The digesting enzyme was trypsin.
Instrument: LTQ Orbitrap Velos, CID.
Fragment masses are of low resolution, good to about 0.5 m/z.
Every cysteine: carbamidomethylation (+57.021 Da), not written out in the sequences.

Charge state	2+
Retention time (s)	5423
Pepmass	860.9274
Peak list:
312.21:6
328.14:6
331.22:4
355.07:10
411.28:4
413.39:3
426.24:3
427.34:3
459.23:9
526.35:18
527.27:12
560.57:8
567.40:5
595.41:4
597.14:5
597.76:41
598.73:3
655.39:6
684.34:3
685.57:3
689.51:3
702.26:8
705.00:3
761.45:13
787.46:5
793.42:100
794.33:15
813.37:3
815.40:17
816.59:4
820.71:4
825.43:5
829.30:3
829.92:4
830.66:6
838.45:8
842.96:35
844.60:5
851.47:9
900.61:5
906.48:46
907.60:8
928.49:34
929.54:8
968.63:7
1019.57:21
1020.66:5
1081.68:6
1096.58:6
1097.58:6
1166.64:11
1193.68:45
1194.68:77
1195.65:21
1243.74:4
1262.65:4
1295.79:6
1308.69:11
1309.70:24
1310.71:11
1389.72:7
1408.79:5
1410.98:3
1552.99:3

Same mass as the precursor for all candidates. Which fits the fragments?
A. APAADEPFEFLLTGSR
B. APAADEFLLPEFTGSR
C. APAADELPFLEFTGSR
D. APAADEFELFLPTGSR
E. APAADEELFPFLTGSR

Selected: B, APAADEFLLPEFTGSR.

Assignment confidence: confident, 99%
Interpreted peaks:
426.24: b5+
567.40: y5+
684.34: b7-H2O+
702.26: b7+
787.46: a8+
793.42: y7+
794.33: y7+ iso1
815.40: b8+
816.59: b8+ iso1
825.43: y15++
906.48: y8+
907.60: y8+ iso1
928.49: b9+
929.54: b9+ iso1
1019.57: y9+
1020.66: y9+ iso1
1166.64: y10+
1295.79: y11+